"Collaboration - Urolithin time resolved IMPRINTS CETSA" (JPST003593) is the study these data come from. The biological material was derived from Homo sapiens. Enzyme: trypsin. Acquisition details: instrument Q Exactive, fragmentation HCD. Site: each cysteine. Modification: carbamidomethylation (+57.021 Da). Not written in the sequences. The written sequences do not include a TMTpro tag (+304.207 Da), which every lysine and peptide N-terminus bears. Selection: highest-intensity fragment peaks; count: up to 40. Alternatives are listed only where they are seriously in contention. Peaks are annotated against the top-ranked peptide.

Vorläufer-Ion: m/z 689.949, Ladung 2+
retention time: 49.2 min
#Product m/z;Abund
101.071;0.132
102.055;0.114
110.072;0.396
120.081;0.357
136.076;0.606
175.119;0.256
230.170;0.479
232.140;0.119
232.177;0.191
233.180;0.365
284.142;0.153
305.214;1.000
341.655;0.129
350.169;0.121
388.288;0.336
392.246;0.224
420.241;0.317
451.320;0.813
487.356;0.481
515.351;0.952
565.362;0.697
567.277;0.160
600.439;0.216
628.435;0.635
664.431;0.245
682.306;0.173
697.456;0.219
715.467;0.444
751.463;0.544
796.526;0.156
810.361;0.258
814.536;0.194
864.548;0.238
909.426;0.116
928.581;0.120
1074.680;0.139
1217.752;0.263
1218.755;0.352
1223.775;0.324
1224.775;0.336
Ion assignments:
  451.320 y_1 +K
  565.362 y_2 +N
  664.431 y_3 +V
  751.463 y_4 +S
  864.548 y_5 +L
  515.351 b_2 +PL
  628.435 b_3 +L
  715.467 b_4 +S
  814.536 b_5 +V
  928.581 b_6 +N
  697.456 b_4-H2O
  796.526 b_5-H2O
  487.356 a_2
  600.439 a_3
  305.214 whole tag
Call: PLLSVNK 99%
Molecular formula: C51[13C]14H113N11[15N]4O16; Explained intensity: 52%; Protein match: Ataxin-2-like protein (ATXN2L, Q8WWM7); Protein's organism: Homo sapiens; Neutral mass: 1377.883 Da; Residues the ladder does not order: P1-L2